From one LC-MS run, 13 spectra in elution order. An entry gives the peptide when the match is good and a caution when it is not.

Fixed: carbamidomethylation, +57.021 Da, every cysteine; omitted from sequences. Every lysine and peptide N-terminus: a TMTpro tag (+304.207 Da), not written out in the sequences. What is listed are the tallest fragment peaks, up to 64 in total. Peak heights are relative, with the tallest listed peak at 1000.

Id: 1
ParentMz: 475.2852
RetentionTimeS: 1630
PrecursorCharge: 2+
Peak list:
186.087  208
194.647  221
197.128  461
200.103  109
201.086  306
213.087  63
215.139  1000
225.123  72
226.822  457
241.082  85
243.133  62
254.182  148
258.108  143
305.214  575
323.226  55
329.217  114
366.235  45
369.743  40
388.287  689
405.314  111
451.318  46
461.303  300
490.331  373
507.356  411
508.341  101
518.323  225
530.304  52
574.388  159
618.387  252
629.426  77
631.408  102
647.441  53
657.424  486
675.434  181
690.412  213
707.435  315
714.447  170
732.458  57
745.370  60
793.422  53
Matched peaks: no ion series assigned
Proposed sequence: no confident match

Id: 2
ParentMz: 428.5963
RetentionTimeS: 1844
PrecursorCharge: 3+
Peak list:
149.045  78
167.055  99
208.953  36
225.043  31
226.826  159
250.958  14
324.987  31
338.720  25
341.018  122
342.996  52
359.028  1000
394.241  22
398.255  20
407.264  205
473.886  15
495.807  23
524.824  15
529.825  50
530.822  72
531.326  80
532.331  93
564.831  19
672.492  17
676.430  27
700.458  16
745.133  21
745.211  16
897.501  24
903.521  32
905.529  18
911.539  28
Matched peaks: no ion series assigned
Proposed sequence: none found

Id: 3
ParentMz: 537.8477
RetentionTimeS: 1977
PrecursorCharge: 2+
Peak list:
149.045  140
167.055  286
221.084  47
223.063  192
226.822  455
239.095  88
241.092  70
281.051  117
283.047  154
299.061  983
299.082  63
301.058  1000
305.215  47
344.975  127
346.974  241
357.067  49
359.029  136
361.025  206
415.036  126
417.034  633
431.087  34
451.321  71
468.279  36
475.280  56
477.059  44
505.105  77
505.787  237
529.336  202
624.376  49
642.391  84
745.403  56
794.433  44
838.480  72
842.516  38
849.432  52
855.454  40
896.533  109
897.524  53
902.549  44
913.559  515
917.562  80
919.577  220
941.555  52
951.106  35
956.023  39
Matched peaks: no ion series assigned
Proposed sequence: unassigned

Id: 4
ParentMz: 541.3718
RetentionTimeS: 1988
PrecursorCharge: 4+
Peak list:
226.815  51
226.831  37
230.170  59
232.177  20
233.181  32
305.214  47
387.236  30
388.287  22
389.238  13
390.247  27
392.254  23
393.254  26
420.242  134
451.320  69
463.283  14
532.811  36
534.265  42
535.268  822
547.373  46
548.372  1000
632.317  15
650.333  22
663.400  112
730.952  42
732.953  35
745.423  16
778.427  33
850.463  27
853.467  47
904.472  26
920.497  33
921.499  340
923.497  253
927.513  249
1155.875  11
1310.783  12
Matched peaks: no ion series assigned
Proposed sequence: unknown

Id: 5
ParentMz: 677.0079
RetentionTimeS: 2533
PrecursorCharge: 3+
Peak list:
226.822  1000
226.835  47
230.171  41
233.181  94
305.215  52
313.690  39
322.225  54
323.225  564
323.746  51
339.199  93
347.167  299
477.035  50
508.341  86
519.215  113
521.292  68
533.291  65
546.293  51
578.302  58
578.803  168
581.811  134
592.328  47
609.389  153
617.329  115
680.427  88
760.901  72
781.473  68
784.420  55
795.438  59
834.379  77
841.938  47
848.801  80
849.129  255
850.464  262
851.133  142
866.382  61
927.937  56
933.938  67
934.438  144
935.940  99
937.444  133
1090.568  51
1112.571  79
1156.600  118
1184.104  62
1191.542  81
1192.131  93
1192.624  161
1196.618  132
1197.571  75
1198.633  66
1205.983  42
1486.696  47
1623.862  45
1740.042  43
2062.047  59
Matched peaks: no ion series assigned
Proposed sequence: unknown

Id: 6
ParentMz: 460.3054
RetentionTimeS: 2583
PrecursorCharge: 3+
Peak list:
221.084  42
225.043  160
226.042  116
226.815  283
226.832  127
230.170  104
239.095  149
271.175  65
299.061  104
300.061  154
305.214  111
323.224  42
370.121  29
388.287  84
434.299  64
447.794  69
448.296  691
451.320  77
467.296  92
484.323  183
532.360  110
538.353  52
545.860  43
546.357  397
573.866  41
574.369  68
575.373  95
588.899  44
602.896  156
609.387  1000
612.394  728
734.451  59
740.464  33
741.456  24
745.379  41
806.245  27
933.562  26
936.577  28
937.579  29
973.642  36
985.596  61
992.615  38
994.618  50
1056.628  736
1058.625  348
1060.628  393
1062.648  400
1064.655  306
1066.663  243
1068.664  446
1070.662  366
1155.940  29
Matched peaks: 484.323 [y4], 973.642 [y6 +GK], 448.296 [b3++ +TGK], 546.357 [b5++ +PV], 602.896 [b6++ +L], 271.175 [y2-NH3], 467.296 [y4-NH3], 305.214 [intact tag]
Proposed sequence: TGKPVLR [55%] or something else [45%]

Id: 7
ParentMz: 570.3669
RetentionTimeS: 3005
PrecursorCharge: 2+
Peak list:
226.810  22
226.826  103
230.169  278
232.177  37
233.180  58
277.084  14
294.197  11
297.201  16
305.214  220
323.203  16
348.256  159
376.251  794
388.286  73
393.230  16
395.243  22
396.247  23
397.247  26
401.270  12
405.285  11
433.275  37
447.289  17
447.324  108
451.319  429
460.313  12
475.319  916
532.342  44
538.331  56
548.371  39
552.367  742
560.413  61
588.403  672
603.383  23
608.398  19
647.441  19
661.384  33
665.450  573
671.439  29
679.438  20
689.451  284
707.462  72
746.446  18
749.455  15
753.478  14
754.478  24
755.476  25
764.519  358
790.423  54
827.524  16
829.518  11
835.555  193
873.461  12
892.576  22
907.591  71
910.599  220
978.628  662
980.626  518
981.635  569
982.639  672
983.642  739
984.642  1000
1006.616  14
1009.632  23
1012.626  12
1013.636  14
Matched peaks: no ion series assigned
Proposed sequence: no confident match

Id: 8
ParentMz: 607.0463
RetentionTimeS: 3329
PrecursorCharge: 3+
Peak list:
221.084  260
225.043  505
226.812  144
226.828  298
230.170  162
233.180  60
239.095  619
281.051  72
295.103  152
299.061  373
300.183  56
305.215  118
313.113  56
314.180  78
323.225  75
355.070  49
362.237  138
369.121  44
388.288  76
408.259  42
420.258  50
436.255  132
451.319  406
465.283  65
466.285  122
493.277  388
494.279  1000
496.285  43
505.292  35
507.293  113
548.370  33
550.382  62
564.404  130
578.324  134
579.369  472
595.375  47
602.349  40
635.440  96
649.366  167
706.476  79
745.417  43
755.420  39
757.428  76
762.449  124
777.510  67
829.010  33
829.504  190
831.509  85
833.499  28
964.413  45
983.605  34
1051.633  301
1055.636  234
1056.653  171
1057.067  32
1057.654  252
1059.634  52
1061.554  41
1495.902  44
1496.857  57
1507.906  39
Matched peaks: no ion series assigned
Proposed sequence: no confident match

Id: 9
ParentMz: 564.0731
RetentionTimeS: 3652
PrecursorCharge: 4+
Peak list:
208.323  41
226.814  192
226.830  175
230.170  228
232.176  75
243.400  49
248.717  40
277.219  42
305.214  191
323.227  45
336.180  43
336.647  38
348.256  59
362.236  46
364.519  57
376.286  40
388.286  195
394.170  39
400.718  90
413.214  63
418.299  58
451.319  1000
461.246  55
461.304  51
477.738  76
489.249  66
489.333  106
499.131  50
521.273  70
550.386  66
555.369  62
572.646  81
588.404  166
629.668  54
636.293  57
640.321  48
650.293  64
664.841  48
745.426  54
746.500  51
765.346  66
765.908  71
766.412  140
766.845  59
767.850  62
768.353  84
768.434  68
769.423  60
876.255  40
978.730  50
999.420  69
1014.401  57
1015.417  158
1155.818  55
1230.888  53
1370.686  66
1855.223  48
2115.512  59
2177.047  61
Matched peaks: no ion series assigned
Proposed sequence: no confident match

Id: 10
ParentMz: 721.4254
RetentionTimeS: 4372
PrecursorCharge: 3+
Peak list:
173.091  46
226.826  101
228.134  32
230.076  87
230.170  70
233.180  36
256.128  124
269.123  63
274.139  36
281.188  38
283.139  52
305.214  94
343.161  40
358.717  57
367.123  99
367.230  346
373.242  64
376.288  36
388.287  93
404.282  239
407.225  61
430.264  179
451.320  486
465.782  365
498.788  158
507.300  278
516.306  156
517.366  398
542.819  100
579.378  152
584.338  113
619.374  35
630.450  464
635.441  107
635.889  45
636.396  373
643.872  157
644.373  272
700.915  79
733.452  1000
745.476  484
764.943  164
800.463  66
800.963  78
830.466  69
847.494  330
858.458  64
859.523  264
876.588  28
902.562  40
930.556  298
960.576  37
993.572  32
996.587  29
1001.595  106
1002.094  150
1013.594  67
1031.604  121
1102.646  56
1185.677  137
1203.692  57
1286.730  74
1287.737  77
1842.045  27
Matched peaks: 451.320 [y1 +K], 1287.737 [y8], 644.373 [y8++], 700.915 [y9++ +I], 1031.604 [b6], 516.306 [b6++], 1013.594 [b6-H2O], 507.300 [b6-H2O++]
Proposed sequence: TLENIRTQGHRTK [50%] or something else [50%]

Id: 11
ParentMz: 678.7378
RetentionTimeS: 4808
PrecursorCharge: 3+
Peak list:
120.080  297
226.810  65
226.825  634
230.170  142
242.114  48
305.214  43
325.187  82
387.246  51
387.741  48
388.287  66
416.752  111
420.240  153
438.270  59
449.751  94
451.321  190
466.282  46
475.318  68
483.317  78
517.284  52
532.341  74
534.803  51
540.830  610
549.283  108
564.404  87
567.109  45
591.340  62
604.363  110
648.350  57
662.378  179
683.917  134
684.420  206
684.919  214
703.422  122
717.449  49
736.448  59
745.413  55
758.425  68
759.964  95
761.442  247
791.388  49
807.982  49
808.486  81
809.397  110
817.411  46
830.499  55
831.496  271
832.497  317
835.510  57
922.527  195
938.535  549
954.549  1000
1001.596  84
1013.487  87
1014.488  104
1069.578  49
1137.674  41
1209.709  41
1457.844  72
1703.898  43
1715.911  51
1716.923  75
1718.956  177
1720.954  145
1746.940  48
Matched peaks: 517.284 [y4], 758.425 [y6 +QL], 954.549 [y8 +PV], 1069.578 [y9 +D], 807.982 [y11++ +KL], 420.240 [b1 +D], 483.317 [b3++ +KL], 540.830 [b4++ +D], 835.510 [b2-NH3], 325.187 [int PVQ], 438.270 [int PVQL], 305.214 [intact tag], 808.486 [y11++ 13C]
Proposed sequence: DKLDPVQLWVGR [70%] or something else [30%]

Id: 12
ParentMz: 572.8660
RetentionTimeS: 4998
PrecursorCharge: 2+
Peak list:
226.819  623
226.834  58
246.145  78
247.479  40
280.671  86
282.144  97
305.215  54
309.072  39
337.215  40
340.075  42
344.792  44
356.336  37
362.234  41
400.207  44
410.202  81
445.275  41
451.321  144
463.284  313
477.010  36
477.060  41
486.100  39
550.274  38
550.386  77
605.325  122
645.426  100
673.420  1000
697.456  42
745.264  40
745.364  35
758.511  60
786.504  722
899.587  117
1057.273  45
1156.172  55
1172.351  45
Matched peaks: 246.145 [y2 +IN], 362.234 [b1 +G], 463.284 [b2 +T], 673.420 [b4 +PL], 786.504 [b5 +I], 899.587 [b6 +L], 445.275 [b2-H2O], 645.426 [a4], 758.511 [a5], 305.215 [intact tag]
Proposed sequence: GTPLILIN [80%] or something else [20%]

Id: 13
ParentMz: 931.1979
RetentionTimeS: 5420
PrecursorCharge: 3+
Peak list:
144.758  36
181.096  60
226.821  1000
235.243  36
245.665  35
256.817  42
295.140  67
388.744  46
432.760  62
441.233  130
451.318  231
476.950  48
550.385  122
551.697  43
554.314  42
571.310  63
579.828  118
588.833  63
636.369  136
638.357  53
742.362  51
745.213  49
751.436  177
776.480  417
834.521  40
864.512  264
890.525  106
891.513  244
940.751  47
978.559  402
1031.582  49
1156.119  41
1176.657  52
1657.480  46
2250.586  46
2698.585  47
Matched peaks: 451.318 [y1 +K], 550.385 [y2 +V], 776.480 [y4 +PE], 388.744 [y4++], 890.525 [y5 +N], 751.436 [b4], 864.512 [b5 +L], 978.559 [b6 +N], 1176.657 [b8 +PT], 441.233 [int PTIE], 554.314 [int PTIEL]
Proposed sequence: MTTLLNPTIELIEQNPEVK [99%]
PTMs: only the fixed ones; Molecular formula: C112[13C]14H213N25[15N]4O38S; Precursor mass error: +0.7 ppm; Backbone bonds with an ion: 8 of 18; Taxon: Bdellovibrio bacteriovorus

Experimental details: This one is from Bdellovibrio bacteriovorus HD100. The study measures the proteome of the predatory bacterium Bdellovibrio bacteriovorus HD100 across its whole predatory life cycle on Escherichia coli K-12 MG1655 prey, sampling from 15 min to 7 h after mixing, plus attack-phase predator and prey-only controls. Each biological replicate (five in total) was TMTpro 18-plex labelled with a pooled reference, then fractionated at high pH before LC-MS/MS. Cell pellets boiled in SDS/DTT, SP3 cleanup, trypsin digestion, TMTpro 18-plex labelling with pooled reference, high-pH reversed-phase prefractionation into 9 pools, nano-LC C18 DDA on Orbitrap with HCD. Sample details: strain: HD100 and K-12 MG1655; material: cell pellet; genotype: wild type; medium: Ca/HEPES buffer. The proteins were cleaved with trypsin. Which instrument? Orbitrap Fusion Lumos.